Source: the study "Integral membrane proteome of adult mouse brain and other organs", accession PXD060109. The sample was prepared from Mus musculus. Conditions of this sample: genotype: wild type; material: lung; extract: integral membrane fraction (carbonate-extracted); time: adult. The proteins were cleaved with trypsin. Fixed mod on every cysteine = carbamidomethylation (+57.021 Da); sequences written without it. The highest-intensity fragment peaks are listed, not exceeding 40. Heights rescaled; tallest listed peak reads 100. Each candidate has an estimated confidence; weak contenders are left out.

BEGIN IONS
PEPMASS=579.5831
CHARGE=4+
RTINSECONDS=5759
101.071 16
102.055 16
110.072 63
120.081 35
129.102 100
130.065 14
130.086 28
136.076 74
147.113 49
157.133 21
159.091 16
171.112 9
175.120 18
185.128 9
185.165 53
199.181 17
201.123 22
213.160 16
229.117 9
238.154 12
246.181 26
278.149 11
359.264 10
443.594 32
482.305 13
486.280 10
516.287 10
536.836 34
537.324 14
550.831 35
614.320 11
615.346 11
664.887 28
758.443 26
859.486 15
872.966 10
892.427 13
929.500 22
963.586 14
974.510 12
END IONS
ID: [Formyl]-VKLERPVIHIDQTGENVIVK (prob. 75%); alternatively something else (prob. 25%)
Assignments: 147.11 (y1), 246.18 (y2), 359.26 (y3), 758.44 (y7), 859.49 (y8), 185.13 (b3++), 482.31 (b8++), 550.83 (b9++), 664.89 (b11++), 443.59 (b11+++), 486.28 (b12+++), 929.50 (b16++), 129.10 (y1-H2O), 130.09 (y1-NH3), 238.15 (b2-H2O), 185.17 (int VI-CO), 201.12 (int ID-CO), 213.16 (int VI), 229.12 (int ID), 101.07 (Imm-Q), 102.06 (Imm-E), 110.07 (Imm-H)